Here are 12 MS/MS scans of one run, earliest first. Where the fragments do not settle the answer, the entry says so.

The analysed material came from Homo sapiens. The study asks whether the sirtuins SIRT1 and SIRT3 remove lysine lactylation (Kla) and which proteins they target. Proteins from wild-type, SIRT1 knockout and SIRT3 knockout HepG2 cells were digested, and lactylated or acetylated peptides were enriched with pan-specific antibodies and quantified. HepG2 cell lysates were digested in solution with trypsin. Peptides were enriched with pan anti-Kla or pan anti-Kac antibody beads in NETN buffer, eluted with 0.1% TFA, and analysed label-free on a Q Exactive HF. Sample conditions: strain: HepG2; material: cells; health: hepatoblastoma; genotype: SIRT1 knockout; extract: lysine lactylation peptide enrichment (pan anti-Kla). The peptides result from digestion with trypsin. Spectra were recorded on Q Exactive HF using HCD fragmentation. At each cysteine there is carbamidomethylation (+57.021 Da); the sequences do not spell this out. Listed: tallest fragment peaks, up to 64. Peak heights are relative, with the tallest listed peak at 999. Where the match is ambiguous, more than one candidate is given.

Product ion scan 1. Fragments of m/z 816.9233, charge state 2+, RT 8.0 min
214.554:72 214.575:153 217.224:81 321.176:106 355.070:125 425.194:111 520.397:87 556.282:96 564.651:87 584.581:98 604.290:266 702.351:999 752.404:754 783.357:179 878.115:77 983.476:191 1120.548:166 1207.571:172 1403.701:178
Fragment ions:
783.357 y6
983.476 y7
1120.548 y8
1207.571 y9
604.290 y9 2+
1403.701 y11
702.351 y11 2+
Suggested sequence: TKPVSHK(lac)TENTYR
Conf.: 40%

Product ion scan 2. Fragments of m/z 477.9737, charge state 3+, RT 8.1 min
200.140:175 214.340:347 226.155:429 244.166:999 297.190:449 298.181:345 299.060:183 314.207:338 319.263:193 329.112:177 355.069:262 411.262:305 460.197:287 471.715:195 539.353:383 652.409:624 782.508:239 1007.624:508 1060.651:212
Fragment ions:
244.166 y2
782.508 y6
1007.624 y8
652.409 y11 2+
226.155 b2
297.190 b3
1060.651 b9
200.140 internal-AK
314.207 internal-K(lac)L
411.262 internal-PK(lac)L
539.353 internal-PK(lac)LK
Suggested sequence: KPAKPQPK(lac)LKPK
Conf.: 60%
Alternatives: KPAKPQPKLK(lac)PK (prob. 25%)
Same sequence; the site is what is uncertain.
Protein: YTH domain-containing family protein 3 (YTHDF3, Q7Z739)

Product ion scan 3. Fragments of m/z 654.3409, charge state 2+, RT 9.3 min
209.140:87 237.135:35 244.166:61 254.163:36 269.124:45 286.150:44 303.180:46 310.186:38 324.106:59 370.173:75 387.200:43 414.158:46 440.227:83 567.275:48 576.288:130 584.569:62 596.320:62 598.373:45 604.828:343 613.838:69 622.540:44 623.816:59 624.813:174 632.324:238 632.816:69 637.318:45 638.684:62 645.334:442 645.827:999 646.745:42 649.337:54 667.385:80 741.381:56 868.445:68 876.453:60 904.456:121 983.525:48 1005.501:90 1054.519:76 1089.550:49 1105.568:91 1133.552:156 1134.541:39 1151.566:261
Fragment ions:
303.180 y2
868.445 y6
1054.519 y8
1151.566 y9
576.288 y9 2+
254.163 b2
440.227 b4
741.381 b6
904.456 b7
1005.501 b8
1133.552 b9
567.275 b9 2+
286.150 y2-NH3
387.200 y3-NH3
1134.541 y9-NH3
237.135 b2-NH3
876.453 a7
1105.568 a9
645.334 precursor-H2O 2+
645.827 precursor-NH3 2+
Suggested sequence: RPGEK(lac)TYTQR
Conf.: 75%

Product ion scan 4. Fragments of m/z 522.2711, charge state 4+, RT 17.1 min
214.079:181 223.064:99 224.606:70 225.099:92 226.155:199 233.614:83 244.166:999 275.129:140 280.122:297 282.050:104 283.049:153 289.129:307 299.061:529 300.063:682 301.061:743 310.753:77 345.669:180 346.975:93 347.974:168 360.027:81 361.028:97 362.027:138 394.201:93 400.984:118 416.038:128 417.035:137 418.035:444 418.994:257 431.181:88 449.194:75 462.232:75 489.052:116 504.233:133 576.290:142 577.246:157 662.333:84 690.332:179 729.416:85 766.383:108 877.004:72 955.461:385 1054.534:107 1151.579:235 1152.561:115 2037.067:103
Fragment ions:
244.166 y2
225.099 b2
449.194 b4
577.246 b5
289.129 b5 2+
690.332 b6
345.669 b6 2+
394.201 b7 2+
576.290 b16 3+
226.155 y2-H2O
431.181 b4-H2O
280.122 b5-H2O 2+
Suggested sequence: HSHSQLPVGTGN(deam)K(lac)RPGDPK with an M+1 precursor
Conf.: 20%
Alternatives: HSHSQLPVGTGNK(lac)RPGDPK with an M+2 precursor (prob. 20%)
The 1 Da shift has two readings: isotope or deamidation.

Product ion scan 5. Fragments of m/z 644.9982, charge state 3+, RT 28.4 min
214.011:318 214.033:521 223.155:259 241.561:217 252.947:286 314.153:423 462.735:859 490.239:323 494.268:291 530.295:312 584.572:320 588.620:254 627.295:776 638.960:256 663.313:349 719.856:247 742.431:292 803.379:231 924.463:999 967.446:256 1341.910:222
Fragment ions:
490.239 y4
627.295 y5
314.153 y5 2+
924.463 y7
462.735 y7 2+
663.313 y11 2+
719.856 y12 2+
494.268 b5
Suggested sequence: GISVHISNAEPK(lac)HNSNR with an M+1 precursor
Conf.: 40%

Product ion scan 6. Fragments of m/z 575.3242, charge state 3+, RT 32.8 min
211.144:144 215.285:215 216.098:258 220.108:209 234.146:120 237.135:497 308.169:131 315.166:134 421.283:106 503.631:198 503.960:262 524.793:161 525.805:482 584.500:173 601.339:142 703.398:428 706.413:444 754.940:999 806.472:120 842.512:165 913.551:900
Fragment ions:
234.146 y2
703.398 y6
601.339 y10 2+
706.413 y12 2+
754.940 y13 2+
503.631 y13 3+
216.098 b2
421.283 internal-PPLI
Suggested sequence: TNPPLIQEKPAK(lac)TSK
Conf.: 35%

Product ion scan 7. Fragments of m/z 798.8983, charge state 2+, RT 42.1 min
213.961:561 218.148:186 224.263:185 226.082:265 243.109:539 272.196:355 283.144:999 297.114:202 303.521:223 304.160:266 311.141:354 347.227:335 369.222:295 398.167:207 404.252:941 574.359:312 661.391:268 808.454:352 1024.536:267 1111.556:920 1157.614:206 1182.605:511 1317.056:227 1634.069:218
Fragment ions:
347.227 y2
404.252 y3
574.359 y5
661.391 y6
808.454 y7
1024.536 y9
1182.605 y11
398.167 b4-NH3
243.109 internal-NQ
Suggested sequence: TANQASDTFSGIGK(lac)K
Conf.: 70%
Alternatives: TANQASDTFSGIGKK(lac) (prob. 5%)
Same sequence; the site is what is uncertain.

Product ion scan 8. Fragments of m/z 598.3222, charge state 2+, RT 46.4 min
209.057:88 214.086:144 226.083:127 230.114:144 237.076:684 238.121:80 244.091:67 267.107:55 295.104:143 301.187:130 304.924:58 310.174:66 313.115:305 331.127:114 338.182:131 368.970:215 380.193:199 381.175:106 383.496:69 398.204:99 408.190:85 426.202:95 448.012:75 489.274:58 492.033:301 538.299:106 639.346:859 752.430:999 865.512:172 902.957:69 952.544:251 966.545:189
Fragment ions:
338.182 y2
538.299 y3
639.346 y4
752.430 y5
865.512 y6
952.544 y7
244.091 b2
331.127 b3
226.083 b2-H2O
313.115 b3-H2O
426.202 b4-H2O
Suggested sequence: ENSIITK(lac)YR
Conf.: 90%
Cleavages seen: 6 of 8
Protein: Pre-mRNA-splicing factor SLU7 (SLU7, O95391)

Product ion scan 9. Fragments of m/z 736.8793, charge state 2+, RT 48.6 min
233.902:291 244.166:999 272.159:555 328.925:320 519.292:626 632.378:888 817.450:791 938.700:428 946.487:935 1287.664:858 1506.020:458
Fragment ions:
519.292 y4
632.378 y5
817.450 y7
946.487 y8
1287.664 y13
272.159 internal-ALS
Suggested sequence: NAGGGGLENALSK(lac)GR
Conf.: 40%

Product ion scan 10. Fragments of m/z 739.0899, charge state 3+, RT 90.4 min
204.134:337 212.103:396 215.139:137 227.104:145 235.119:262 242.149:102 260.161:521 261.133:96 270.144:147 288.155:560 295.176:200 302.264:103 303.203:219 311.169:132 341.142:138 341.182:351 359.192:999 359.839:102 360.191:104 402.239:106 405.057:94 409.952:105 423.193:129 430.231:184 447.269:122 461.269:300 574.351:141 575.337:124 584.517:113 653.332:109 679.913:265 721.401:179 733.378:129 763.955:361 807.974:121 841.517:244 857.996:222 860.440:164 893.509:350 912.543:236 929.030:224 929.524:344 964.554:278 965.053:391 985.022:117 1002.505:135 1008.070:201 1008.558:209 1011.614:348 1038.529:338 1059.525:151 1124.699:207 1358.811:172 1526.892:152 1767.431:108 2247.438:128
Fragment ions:
204.134 y2
303.203 y3
461.269 y5
574.351 y6
841.517 y9
912.543 y10
1011.614 y11
1124.699 y12
1358.811 y14
679.913 y14 2+
1526.892 y16
763.955 y16 2+
857.996 y18 2+
893.509 y19 2+
929.030 y20 2+
964.554 y21 2+
1008.070 y22 2+
288.155 b2
359.192 b3
430.231 b4
270.144 b2-H2O
341.182 b3-H2O
260.161 a2
235.119 internal-PH
447.269 internal-PHLV
929.524 y20 2+ M+1
965.053 y21 2+ M+1
Suggested sequence: K(lac)SAAATSPAPHLVAGPLLGTVGK
Conf.: 75%

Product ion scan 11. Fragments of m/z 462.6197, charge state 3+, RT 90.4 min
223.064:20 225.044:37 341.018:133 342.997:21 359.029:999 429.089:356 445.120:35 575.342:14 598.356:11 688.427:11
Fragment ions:
575.342 y4
688.427 y5
598.356 b6
Suggested sequence: KPSLTAVIDK(lac)LK with an M+1 precursor
Conf.: 30%
Alternatives: KPSLTAVIDKLK(lac) with an M+1 precursor (prob. 10%)
Same sequence; the site is what is uncertain.

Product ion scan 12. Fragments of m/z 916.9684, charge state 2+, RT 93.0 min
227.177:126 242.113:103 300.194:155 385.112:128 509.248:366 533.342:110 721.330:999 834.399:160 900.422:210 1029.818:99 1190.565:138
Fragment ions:
509.248 y4
721.330 y6
834.399 y7
1190.565 y10
227.177 internal-LI
242.113 internal-SGP
Suggested sequence: K(lac)SGPSLNELIPDGYNR with an M+1 precursor
Conf.: 40%